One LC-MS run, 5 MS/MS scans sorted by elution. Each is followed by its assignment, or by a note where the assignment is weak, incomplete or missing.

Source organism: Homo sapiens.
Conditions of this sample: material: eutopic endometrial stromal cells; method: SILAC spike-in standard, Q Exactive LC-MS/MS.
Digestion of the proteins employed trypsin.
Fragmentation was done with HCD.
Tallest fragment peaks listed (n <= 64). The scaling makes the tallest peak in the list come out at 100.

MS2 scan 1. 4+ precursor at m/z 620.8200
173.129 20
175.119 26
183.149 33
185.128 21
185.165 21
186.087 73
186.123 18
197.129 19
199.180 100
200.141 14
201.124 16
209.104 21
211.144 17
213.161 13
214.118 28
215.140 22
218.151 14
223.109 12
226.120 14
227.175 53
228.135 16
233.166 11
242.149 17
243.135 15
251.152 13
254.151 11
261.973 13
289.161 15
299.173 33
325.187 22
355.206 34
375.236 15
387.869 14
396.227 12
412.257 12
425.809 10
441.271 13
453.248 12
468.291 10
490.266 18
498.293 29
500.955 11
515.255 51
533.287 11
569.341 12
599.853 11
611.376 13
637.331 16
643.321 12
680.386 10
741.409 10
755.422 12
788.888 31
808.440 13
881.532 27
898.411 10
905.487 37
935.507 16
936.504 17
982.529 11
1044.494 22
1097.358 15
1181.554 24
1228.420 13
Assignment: GQILLESYPLNAHC[Carbamidomethyl]EWTIHAK [highly likely, 90%]
Peak assignments: 186.087 [b2]; 200.141 [y2-H2O]; 201.124 [y2-NH3]; 218.151 [y2]; 299.173 [b3]; 325.187 [PLN internal]; 355.206 [y3]; 396.227 [PLNA internal]; 412.257 [b4]; 468.291 [y4]; 533.287 [PLNAH internal]; 569.341 [y5]; 741.409 [b7]; 755.422 [y6]; 788.888 [y13++]; 1044.494 [y8]; 1181.554 [y9]

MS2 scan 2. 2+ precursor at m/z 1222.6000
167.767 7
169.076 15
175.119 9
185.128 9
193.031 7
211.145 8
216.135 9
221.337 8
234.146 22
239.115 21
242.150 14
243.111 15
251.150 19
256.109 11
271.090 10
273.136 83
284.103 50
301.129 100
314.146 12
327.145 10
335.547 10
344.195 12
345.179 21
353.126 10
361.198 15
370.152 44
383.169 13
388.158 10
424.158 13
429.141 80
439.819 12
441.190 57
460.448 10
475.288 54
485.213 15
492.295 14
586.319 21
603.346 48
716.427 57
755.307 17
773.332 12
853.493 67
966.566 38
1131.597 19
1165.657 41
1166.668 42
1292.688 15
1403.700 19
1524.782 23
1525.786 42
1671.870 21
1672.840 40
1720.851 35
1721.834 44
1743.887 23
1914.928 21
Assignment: NWSAAGNAFC[Carbamidomethyl]QAAQ[Deamidated]LHLQLQSK [about even, 45%] / NWSAAGNAFC[Carbamidomethyl]Q[Deamidated]AAQLHLQLQSK [less likely, 35%] / NWSAAGNAFC[Carbamidomethyl]QAAQLHLQLQSK selected as M+1 [less likely, 10%] / NWSAAGN[Deamidated]AFC[Carbamidomethyl]QAAQLHLQLQSK [less likely, 5%]
Peak assignments, taking the likeliest candidate: 216.135 [y2-H2O]; 234.146 [y2]; 242.150 [LQ internal]; 243.111 [AGN internal]; 251.150 [LH internal]; 273.136 [a2]; 284.103 [b2-NH3]; 301.129 [b2]; 314.146 [AAGN internal]; 344.195 [y3-H2O]; 345.179 [y3-NH3]; 370.152 [b3-H2O]; 388.158 [b3]; 441.190 [b4-H2O]; 475.288 [y4]; 492.295 [LHLQ internal]; 586.319 [y5-NH3]; 603.346 [y5]; 716.427 [y6]; 755.307 [b8-NH3]; 853.493 [y7]; 966.566 [y8]; 1166.668 [y10]; 1525.786 [y13]; 1672.840 [y14]; 1743.887 [y15]; 1914.928 [y17]

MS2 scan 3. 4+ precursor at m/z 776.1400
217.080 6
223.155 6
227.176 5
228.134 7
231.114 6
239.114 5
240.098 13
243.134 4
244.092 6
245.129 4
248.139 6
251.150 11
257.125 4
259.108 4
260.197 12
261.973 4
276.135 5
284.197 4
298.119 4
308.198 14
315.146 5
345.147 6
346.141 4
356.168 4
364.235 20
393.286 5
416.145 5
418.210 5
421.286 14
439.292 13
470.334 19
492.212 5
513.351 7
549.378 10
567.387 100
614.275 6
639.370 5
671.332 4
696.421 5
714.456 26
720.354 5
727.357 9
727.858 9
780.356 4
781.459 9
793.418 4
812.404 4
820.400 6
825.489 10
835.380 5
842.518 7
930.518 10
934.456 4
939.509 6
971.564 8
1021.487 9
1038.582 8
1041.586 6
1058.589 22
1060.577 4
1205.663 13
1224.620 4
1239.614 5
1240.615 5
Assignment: ILHGFKDQVGEDNWQ[Deamidated]QFSEQFPPLLK [about even, 45%] / ILHGFKDQVGEDNWQQ[Deamidated]FSEQFPPLLK [less likely, 35%] / ILHGFKDQVGEDNWQQFSEQFPPLLK selected as M+1 [less likely, 15%]
Peak assignments, taking the likeliest candidate: 217.080 [SE internal]; 223.155 [LH-CO internal]; 227.176 [b2]; 228.134 [QV internal]; 244.092 [DQ internal]; 245.129 [FP internal]; 248.139 [QF-CO internal]; 251.150 [LH internal]; 260.197 [y2]; 276.135 [QF internal]; 284.197 [y5++]; 308.198 [PPL internal]; 364.235 [b3]; 416.145 [GEDN internal]; 470.334 [y4]; 492.212 [Q[Deamidated]QFS internal]; 567.387 [y5]; 696.421 [b6]; 714.456 [y6]; 727.357 [b13++]; 727.858 [b13++ isotope]; 820.400 [b14++]; 825.489 [y7-NH3]; 842.518 [y7]; 939.509 [b8]; 971.564 [y8]; 1038.582 [b9]; 1058.589 [y9]; 1205.663 [y10]

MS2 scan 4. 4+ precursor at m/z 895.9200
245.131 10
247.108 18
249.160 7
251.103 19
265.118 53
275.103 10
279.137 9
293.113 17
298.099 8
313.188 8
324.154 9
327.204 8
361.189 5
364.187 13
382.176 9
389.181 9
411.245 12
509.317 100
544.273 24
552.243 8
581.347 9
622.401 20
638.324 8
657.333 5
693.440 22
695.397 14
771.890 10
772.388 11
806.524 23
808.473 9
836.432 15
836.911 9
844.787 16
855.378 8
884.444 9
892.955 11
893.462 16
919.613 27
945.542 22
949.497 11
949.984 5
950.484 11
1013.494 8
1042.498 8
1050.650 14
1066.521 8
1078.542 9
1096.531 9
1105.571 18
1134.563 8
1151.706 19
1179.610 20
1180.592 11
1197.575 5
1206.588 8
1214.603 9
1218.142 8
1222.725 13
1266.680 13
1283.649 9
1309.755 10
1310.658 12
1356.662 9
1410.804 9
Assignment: EYYSEADASHC[Carbamidomethyl]IQQILESVNHC[Carbamidomethyl]HLNGIVHR selected as M+1 [more likely than not, 75%] / EYYSEADASHC[Carbamidomethyl]IQQ[Deamidated]ILESVNHC[Carbamidomethyl]HLNGIVHR [less likely, 5%] / EYYSEADASHC[Carbamidomethyl]IQ[Deamidated]QILESVNHC[Carbamidomethyl]HLNGIVHR [less likely, 5%]
Peak assignments, taking the likeliest candidate: 265.118 [a2]; 275.103 [b2-H2O]; 293.113 [b2]; 411.245 [y3]; 581.347 [y5]; 695.397 [y6]; 771.890 [y13++]; 772.388 [y13++ isotope]; 808.473 [y7]; 884.444 [y22+++]; 892.955 [y15++]; 893.462 [y15++ isotope]; 945.542 [y8]; 949.497 [y16++]; 1096.531 [y28+++]; 1105.571 [y9]; 1356.662 [y11]

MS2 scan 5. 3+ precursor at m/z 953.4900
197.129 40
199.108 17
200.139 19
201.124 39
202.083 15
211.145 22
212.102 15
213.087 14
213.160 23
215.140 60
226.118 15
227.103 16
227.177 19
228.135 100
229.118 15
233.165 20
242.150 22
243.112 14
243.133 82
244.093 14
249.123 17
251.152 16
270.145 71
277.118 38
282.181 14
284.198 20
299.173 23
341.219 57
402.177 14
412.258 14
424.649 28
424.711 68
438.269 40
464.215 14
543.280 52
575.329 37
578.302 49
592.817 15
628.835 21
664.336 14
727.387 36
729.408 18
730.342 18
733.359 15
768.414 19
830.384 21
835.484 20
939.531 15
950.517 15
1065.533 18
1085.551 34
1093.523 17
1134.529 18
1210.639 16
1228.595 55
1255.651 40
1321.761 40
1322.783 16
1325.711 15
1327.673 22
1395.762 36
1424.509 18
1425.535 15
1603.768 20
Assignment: LELVHHGPMAVAFEVYDDFLHYKK [highly likely, 90%]
Peak assignments: 215.140 [a2]; 242.150 [AVA internal]; 243.133 [b2]; 438.269 [y3]; 543.280 [b10++]; 575.329 [y4]; 592.817 [b11++]; 664.336 [y10++]; 729.408 [b6]; 768.414 [b7-H2O]; 835.484 [y6]; 950.517 [y7]; 1065.533 [y8]; 1085.551 [b10]; 1228.595 [y9]; 1255.651 [b12]; 1327.673 [y10]; 1603.768 [y12]